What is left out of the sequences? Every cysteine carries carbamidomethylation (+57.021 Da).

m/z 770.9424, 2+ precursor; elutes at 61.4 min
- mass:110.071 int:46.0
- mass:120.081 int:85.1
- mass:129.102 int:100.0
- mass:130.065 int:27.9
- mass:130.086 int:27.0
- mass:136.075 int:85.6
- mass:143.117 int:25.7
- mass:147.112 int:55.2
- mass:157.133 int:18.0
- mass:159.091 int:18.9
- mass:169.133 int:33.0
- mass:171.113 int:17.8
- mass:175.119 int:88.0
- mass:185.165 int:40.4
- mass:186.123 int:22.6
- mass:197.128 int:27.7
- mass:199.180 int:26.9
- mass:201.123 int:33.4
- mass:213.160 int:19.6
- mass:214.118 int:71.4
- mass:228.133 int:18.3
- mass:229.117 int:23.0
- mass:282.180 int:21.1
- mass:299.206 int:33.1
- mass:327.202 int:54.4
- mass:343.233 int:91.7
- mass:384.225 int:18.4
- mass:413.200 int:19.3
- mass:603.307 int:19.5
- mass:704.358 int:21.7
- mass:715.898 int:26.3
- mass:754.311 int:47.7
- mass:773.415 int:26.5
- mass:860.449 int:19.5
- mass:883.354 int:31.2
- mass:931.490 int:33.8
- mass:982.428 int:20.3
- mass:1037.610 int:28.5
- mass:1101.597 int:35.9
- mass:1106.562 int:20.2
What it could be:
1) GGVILGIAAEM[Oxidation]GIPVK [90%]
Chemical formula: C69H121N17O20S
Theoretical neutral mass: 1539.8695 Da
Error: +0.5 ppm
Explained intensity: 37%
Residues the ladder does not order: G1-V3, G6-I7, A9-I13, P14-V15
Peak identities: 129.102 y1-H2O, 130.086 y1-NH3, 147.112 y1, 186.123 a3, 214.118 b3, 299.206 a4, 327.202 b4, 343.233 y3, 860.449 y8, 931.490 y9, 1101.597 y11

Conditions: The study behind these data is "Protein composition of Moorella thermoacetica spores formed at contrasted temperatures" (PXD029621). Sample origin: Moorella thermoacetica ATCC 39073. Conditions of this sample: strain: ATCC 39073; material: spores; treatment: sporulation at 55 °C; medium: meat liver agar; extract: total spore protein extract. Enzyme used for proteolysis: trypsin. Spectra from Exactive Plus, fragmentation method HCD.